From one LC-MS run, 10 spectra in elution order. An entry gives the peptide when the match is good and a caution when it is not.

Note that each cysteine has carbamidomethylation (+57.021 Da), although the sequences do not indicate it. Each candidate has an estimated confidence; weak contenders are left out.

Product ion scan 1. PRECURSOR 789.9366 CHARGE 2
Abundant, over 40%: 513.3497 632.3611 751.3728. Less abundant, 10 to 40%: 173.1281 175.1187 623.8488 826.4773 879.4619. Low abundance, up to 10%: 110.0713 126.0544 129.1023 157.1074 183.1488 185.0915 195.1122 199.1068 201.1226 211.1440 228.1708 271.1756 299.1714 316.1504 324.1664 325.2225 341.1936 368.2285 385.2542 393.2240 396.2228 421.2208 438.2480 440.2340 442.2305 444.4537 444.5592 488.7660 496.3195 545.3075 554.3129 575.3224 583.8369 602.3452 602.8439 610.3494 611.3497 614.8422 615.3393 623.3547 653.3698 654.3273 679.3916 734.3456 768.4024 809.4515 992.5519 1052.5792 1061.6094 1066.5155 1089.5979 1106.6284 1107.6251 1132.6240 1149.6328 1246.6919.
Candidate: SIDPPSRPTDKPLR 99%
Chemical formula: C68H115N21O22; Calculated mass: 1577.8526 Da
Identified fragments:
632.3611: y11^2
513.3497: y4
623.8488: y11-NH3^2
175.1187: y1
826.4773: y7
173.1281: a2
368.2285: y3-NH3
1149.6328: y10-NH3
438.2480: internal-PPSR
575.3224: y10-NH3^2
385.2542: y3
623.3547: y11-H2O^2
201.1226: b2
583.8369: y10^2
183.1488: internal-PL-CO
211.1440: internal-PL
1052.5792: y9-NH3
185.0915: internal-PS
1246.6919: y11-NH3
496.3195: y4-NH3
611.3497: y5-NH3
809.4515: y7-NH3
316.1504: b3
341.1936: internal-PSR
442.2305: internal-PTDK
1066.5155: b10
195.1122: internal-PP
271.1756: y2-NH3
157.1074: y1-H2O
199.1068: internal-PT

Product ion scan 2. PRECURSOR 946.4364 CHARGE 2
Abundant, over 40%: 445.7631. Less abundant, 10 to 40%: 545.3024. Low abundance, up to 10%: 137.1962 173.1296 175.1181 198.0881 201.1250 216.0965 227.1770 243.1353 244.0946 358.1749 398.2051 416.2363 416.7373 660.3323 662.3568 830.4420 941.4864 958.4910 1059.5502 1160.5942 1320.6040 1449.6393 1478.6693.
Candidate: AGSLNECTTQGLDGLAER 99%
Chemical formula: C75H126N24O31S; Calculated mass: 1890.8742 Da
Identified fragments:
545.3024: y5
175.1181: y1
216.0965: b3
1320.6040: y12
1059.5502: y10
830.4420: y8
660.3323: y6
1160.5942: y11
958.4910: y9
1449.6393: y13
941.4864: y9-NH3
358.1749: y3-NH3
198.0881: b3-H2O

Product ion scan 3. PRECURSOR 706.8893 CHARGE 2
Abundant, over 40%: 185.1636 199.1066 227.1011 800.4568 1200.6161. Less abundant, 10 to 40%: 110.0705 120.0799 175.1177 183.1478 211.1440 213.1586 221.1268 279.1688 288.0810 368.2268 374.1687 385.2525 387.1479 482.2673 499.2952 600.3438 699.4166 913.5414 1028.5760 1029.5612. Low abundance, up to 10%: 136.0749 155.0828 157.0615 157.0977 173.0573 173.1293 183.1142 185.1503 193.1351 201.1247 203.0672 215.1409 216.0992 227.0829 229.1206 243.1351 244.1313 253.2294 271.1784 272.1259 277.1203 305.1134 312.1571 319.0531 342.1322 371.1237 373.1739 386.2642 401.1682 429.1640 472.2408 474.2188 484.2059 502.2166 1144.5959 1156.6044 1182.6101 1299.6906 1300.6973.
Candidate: IVGDDLTVTNPIR 99%
Chemical formula: C61H105N17O21; Calculated mass: 1411.7671 Da
Identified fragments:
185.1636: a2
800.4568: y7
1200.6161: y11
368.2268: y3-NH3
175.1177: y1
213.1586: b2
385.2525: y3
600.3438: y5
913.5414: y8
288.0810: internal-GDD
699.4166: y6
1028.5760: y9
183.1478: internal-PI-CO
482.2673: y4-NH3
499.2952: y4
387.1479: internal-VGDD
211.1440: internal-PI
1300.6973: y12 M+1
271.1784: y2-NH3
157.0977: internal-VG
1299.6906: y12
1182.6101: y11-H2O

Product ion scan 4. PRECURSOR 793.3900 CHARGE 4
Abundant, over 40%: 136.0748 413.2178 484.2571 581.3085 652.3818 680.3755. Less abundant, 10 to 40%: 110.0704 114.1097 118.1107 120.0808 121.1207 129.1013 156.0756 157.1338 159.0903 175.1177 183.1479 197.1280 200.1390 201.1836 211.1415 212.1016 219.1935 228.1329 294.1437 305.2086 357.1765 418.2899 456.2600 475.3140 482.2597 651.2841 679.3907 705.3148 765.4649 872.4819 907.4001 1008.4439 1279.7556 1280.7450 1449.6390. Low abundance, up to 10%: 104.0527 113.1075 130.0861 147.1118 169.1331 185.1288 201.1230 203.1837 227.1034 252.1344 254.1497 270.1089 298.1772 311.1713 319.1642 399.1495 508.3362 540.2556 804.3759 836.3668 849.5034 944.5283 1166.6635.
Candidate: ALMDHHVYLEGTLLKPNMVTAGQSCTQR 90%
Chemical formula: C135H220N40O42S3; Calculated mass: 3169.5471 Da
Identified fragments:
136.0748: imm(Y)
175.1177: y1
110.0704: imm(H)
1008.4439: y9
705.3148: b6
907.4001: y8
157.1338: a2
651.2841: y5
1449.6390: y13
104.0527: imm(M)
836.3668: y7
804.3759: b7
185.1288: b2

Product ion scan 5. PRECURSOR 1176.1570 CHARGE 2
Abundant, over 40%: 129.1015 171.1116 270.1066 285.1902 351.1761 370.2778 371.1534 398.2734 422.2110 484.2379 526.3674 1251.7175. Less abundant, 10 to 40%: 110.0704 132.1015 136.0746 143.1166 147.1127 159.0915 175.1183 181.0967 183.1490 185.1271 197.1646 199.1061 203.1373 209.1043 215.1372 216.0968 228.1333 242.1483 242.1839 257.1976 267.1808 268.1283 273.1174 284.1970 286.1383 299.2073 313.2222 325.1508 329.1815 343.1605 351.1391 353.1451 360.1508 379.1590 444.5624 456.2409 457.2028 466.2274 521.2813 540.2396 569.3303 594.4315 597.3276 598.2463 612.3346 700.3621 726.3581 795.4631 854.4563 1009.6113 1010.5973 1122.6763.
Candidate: KGVLKPGDTLIEPTSGNTGLGLAL 90%
Chemical formula: C104H179N27O34; Calculated mass: 2350.3108 Da
Identified fragments:
526.3674: b5
398.2734: b4
484.2379: internal-PGDTL
270.1066: internal-PGD
1251.7175: b12
371.1534: internal-PGDT
370.2778: a4
285.1902: b3
203.1373: y2
1122.6763: b11
228.1333: internal-GLG
242.1483: internal-GLA
457.2028: internal-PTSGN
1009.6113: b10
257.1976: a3
185.1271: y2-H2O
273.1174: internal-GNT
343.1605: internal-PTSG
268.1283: internal-PTS-H2O
267.1808: b3-H2O
854.4563: b17^2
329.1815: internal-TGLG
284.1970: internal-LGL
132.1015: y1
286.1383: internal-PTS
795.4631: b8
360.1508: internal-TSGN

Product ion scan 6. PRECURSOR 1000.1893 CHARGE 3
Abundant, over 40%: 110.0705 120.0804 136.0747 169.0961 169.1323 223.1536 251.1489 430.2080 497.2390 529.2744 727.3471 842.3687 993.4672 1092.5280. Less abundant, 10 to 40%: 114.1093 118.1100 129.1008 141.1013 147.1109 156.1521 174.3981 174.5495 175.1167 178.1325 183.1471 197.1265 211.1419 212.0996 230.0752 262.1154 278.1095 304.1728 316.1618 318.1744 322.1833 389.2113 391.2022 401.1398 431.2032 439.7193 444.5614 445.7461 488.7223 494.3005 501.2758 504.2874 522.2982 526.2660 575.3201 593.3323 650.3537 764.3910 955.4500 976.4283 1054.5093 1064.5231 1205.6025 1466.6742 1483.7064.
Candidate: HIASLAGNNDVILPVPAFNVIN(+0.98)GGSHAGNK selected as M+1 90%
Chemical formula: C132H209N39O41; Calculated mass: 2996.5468 Da
Identified fragments:
993.4672: b10
110.0705: imm(H)
169.1323: internal-PV-CO
169.0961: internal-PA
727.3471: y8
842.3687: y9
1092.5280: b11
251.1489: b2
223.1536: a2
529.2744: internal-PAFNV
497.2390: b10^2
120.0804: imm(F)
141.1013: internal-PA-CO
593.3323: b6
522.2982: b5
1205.6025: b12
955.4500: y10
197.1265: internal-PV
129.1008: y1-H2O
316.1618: internal-PAF
1483.7064: y15
389.2113: y4
504.2874: b5-H2O
262.1154: internal-FN
764.3910: b8
211.1419: internal-LP
318.1744: y3
976.4283: b10-NH3
183.1471: internal-LP-CO
494.3005: a5
650.3537: b7
488.7223: b10-NH3^2
526.2660: y5
1054.5093: y11
439.7193: b9^2
147.1109: y1
322.1833: b3
401.1398: internal-GNND
575.3201: b6-H2O
431.2032: b9-NH3^2
1466.6742: y15-NH3
391.2022: b4-H2O
304.1728: b3-H2O
230.0752: internal-ND

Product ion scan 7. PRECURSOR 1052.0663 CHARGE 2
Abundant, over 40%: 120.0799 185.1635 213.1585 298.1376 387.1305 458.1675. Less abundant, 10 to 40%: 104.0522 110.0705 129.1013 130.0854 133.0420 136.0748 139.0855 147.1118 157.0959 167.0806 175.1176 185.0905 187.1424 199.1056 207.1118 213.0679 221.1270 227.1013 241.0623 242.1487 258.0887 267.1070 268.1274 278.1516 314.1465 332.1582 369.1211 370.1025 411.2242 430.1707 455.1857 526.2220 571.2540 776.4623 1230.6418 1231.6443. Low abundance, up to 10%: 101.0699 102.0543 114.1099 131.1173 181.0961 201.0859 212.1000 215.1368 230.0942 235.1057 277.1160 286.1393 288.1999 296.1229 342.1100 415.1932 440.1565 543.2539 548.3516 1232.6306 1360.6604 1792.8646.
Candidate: VIVPSTFEPNQDVEFILR 70%
Identified fragments:
185.1635: a2
120.0799: imm(F)
213.1585: b2
175.1176: y1
1230.6418: y10
776.4623: y6
288.1999: y2
101.0699: imm(Q)
102.0543: imm(E)
548.3516: y4

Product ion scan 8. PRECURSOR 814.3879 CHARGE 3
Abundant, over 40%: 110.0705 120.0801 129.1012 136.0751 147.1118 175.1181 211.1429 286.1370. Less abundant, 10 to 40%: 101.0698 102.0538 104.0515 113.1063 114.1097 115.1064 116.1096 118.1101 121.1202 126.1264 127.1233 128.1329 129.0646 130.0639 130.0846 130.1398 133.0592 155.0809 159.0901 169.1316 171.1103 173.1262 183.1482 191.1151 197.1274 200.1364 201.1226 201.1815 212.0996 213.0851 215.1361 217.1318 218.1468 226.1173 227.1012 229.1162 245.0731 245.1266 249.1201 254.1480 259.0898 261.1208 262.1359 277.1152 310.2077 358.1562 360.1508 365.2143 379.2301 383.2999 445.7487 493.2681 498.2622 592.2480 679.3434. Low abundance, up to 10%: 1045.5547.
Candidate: KYPIVSIEDPFDQDDWGAFAK 80%
Identified fragments:
120.0801: imm(F)
129.1012: y1-H2O
136.0751: imm(Y)
147.1118: y1
159.0901: imm(W)
201.1226: y2-NH3
360.1508: internal-DPF
102.0538: imm(E)
130.0846: y1-NH3
101.0698: imm(Q)
218.1468: y2
310.2077: internal-PIV
679.3434: y6
493.2681: y5
358.1562: internal-IED
365.2143: y3
200.1364: y2-H2O
1045.5547: b9

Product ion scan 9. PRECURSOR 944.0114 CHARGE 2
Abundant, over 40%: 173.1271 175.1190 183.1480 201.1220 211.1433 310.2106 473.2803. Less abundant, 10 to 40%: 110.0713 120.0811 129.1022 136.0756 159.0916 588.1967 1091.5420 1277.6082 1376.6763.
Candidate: TVVPIVWQEVFDQGLR selected as M+1 90%
Chemical formula: C88H136N22O24; Calculated mass: 1885.0098 Da
Identified fragments:
211.1433: internal-PI
183.1480: internal-PI-CO
201.1220: b2
173.1271: a2
473.2803: y4
310.2106: internal-VPI
175.1190: y1
1376.6763: y11
159.0916: imm(W)
120.0811: imm(F)
1277.6082: y10
1091.5420: y9

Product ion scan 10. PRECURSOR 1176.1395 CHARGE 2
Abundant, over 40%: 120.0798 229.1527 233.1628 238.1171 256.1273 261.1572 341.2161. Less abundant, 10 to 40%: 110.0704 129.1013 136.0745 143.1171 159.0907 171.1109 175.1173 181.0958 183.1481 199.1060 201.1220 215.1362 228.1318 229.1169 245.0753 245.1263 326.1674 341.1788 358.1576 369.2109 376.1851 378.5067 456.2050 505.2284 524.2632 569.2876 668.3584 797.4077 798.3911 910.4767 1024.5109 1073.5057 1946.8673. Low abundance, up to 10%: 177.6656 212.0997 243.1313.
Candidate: FLDEIPDKDIVELNIPTGIPL 70%
Identified fragments:
229.1527: y2
256.1273: internal-PTG
341.2161: internal-LNI
120.0798: imm(F)
238.1171: internal-PTG-H2O
261.1572: b2
233.1628: a2
505.2284: b4
456.2050: internal-PDKD
569.2876: internal-PDKDI
376.1851: b3
668.3584: internal-PDKDIV
369.2109: internal-IPTG
358.1576: internal-LDE
341.1788: internal-PDK
1073.5057: b9
326.1674: internal-IPD

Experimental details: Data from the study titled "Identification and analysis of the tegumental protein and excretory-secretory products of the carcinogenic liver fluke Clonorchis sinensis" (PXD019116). Species in the dataset: Rattus norvegicus and Clonorchis sinensis. Proteome characterisation of adult Clonorchis sinensis liver flukes, a carcinogenic parasite, to find excretory-secretory products, tegument proteins and outer surface proteins. Three fractions were each analysed once: 6-h culture supernatant, sequentially extracted tegument, and surface-biotinylated proteins purified by streptavidin. Sample conditions: time: adult stage. Proteins were cut into peptides with trypsin. The experiment used LTQ Orbitrap Elite as its mass spectrometer.